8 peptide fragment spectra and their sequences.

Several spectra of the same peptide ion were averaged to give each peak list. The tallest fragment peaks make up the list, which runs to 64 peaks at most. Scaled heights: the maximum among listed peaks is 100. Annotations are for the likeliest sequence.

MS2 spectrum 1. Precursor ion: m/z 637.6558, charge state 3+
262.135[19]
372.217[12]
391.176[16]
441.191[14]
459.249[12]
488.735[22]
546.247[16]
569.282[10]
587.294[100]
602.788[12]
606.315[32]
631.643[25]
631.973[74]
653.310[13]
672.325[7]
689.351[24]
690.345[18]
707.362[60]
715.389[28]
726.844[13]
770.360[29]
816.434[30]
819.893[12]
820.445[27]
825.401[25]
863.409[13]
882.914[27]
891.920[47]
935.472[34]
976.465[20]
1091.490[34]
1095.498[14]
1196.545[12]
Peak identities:
262.135 → y2+
372.217 → b4+
391.176 → y3+
441.191 → internal PVED
459.249 → b5+
488.735 → y8++
546.247 → y9++
569.282 → y5-H2O+
587.294 → y5+
602.788 → y10++
606.315 → b6+
631.643 → p-H2O+++
631.973 → p-NH3+++
653.310 → y11++
689.351 → b7-H2O+
690.345 → b7-H2O+ isotope
707.362 → b7+
715.389 → y6+
726.844 → y12++
770.360 → y13++
816.434 → y7+
819.893 → y14++
820.445 → b8+
825.401 → b15++
863.409 → y15++
882.914 → b16++
891.920 → y16++
935.472 → b9+
976.465 → y8+
1091.490 → y9+
1095.498 → b10+
1196.545 → b11+
Candidates, best first:
#1 KGSVSFTIDC(cam)TKPVEDK, very high
Order taken from the database: P13-V14

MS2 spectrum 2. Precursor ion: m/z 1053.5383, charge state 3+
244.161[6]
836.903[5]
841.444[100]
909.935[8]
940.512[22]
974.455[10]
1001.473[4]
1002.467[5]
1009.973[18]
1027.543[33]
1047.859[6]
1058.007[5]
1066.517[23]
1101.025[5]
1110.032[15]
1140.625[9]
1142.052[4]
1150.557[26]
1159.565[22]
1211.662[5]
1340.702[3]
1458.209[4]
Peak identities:
244.161 → y2+
836.903 → b16-H2O++
841.444 → y7+
909.935 → b17++
940.512 → y8+
974.455 → b18++
1009.973 → b19++
1027.543 → y9+
1058.007 → b20-NH3++
1066.517 → b20++
1101.025 → b21-H2O++
1110.032 → b21++
1140.625 → y10+
1150.557 → b22-H2O++
1159.565 → b22++
1211.662 → y11+
1340.702 → y12+
1458.209 → b27++
Candidates, best first:
#1 KPGGATEQQELTYSSLQEAISVPWNSLPK, high
Order taken from the database: K1-Q17, P23-L27, P28-K29

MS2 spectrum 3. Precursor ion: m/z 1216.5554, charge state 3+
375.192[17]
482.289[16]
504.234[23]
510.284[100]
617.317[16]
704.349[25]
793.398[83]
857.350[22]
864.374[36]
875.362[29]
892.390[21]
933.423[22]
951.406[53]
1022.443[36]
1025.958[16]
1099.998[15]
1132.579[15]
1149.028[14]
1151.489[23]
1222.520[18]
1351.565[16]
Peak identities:
375.192 → y3+
482.289 → a5+
504.234 → y4+
510.284 → b5+
617.317 → y5+
704.349 → y6+
793.398 → b8+
864.374 → y7+
892.390 → y15++
951.406 → y8+
1022.443 → y9+
1025.958 → y18-H2O++
1132.579 → b11+
1151.489 → y10+
1222.520 → y11+
1351.565 → y12+
Candidates, best first:
#1 IAEPVPGEPEIEC(cam)TGEGVWFVEAEASC(cam)SLEEAR, high
Order taken from the database: I1-V5, P6-E8, P9-I11, E12-V18, W19-V21, E31-R33

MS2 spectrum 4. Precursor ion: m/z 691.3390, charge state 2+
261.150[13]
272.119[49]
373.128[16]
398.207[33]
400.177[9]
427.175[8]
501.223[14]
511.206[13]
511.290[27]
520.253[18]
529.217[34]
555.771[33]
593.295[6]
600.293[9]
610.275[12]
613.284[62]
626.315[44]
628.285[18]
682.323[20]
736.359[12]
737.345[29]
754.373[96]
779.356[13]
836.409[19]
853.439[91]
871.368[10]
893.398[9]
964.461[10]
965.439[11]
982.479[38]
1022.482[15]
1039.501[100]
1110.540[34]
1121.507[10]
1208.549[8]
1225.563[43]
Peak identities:
261.150 → y2+
272.119 → b3+
373.128 → internal DAGE
398.207 → y3+
400.177 → b5+
501.223 → a6+
511.206 → b6-H2O+
511.290 → y4+
520.253 → y9++
529.217 → b6+
555.771 → y10++
600.293 → a7+
610.275 → b7-H2O+
613.284 → y11++
626.315 → y5+
628.285 → b7+
682.323 → p-H2O++
736.359 → y6-H2O+
737.345 → y6-NH3+
754.373 → y6+
836.409 → y7-NH3+
853.439 → y7+
871.368 → b9+
964.461 → y8-H2O+
982.479 → y8+
1022.482 → y9-NH3+
1039.501 → y9+
1110.540 → y10+
1121.507 → b11+
1225.563 → y11+
Candidates, best first:
#1 GVDAGEVQDLHNK, very high
Order taken from the database: G1-V2, N12-K13

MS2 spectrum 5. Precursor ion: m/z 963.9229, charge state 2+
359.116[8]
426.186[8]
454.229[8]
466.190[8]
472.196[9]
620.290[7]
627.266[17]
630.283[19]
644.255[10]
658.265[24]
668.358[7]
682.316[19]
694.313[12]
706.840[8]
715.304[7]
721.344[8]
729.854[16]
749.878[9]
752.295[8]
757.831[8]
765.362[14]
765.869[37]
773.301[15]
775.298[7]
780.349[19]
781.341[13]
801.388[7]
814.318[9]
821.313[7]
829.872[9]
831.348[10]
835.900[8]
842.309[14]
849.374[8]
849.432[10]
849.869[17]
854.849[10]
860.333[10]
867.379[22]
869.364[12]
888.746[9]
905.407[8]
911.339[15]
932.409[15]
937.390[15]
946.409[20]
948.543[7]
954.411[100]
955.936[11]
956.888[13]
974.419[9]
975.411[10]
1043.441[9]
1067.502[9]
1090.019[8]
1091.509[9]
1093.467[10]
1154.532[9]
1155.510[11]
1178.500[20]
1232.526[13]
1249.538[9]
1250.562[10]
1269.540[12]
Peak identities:
359.116 → internal DQD
472.196 → b4+
630.283 → a5+
658.265 → b5+
773.301 → b6+
780.349 → y6+
781.341 → y6+ isotope
842.309 → b7-H2O+
849.374 → y7-H2O+
849.869 → y14++
860.333 → b7+
867.379 → y7+
937.390 → y8-NH3+
954.411 → y8+
1043.441 → b9-NH3+
1067.502 → y9+
1154.532 → y10+
1269.540 → y11+
Candidates, best first:
#1 IDQDWDSISSSLEEM(ox)R, very high
Order taken from the database: I1-D2, Q3-D4, S11-R16

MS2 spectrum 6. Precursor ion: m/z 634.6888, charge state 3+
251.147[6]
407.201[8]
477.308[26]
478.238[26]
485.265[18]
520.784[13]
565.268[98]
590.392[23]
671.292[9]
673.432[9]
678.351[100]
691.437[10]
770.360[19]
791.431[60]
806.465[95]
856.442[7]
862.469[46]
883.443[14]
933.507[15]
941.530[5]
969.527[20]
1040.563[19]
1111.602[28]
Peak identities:
251.147 → b2+
407.201 → y3+
477.308 → b4+
478.238 → y4+
485.265 → b8++
520.784 → b9++
565.268 → y5+
590.392 → b5+
673.432 → b6-H2O+
678.351 → y6+
691.437 → b6+
791.431 → y7+
806.465 → b7+
862.469 → y8+
933.507 → y9+
941.530 → a8+
969.527 → b8+
1040.563 → b9+
1111.602 → b10+
Candidates, best first:
#1 HLLLITDYAALLSATMR, very high
Order taken from the database: H1-L2, T15-R17

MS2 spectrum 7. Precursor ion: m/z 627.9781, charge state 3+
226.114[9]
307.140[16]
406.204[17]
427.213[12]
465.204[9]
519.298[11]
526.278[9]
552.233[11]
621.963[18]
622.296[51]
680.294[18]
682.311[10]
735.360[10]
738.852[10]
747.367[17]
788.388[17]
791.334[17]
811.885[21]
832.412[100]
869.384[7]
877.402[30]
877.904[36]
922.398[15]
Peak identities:
307.140 → y2+
406.204 → y3+
427.213 → internal PTDI
526.278 → internal PTDIV
621.963 → p-H2O+++
622.296 → p-NH3+++
680.294 → b5+
682.311 → b11++
735.360 → y6+
738.852 → b12++
747.367 → y12++
788.388 → b13++
791.334 → b6-NH3+
811.885 → y13++
832.412 → y7+
877.402 → y14++
877.904 → y14++ isotope
922.398 → b7+
Candidates, best first:
#1 KMEYQQNKPTDIVC(cam)K, very high
Order taken from the database: Y4-Q5, Q6-N7, T10-D11, C14-K15

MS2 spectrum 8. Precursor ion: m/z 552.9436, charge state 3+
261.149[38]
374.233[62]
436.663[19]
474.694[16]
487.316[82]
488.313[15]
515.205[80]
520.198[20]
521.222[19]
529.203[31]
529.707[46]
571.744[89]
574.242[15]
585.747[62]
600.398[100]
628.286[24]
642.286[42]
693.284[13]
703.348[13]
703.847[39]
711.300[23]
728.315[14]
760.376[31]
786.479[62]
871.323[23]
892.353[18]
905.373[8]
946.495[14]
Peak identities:
261.149 → y3+
374.233 → y4+
487.316 → y5+
488.313 → y5+ isotope
520.198 → b8-H2O++
529.203 → b8++
585.747 → b9++
600.398 → y6+
642.286 → b10++
693.284 → b6-H2O+
703.348 → y12++
711.300 → b6+
760.376 → y13++
786.479 → y7+
871.323 → b7+
946.495 → y8+
Candidates, best first:
#1 HNSKEDC(cam)WLIIGGK, very high
Order taken from the database: S3-D6, G12-K14

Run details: The sample was prepared from Zea mays. Fragmentation mode: CID.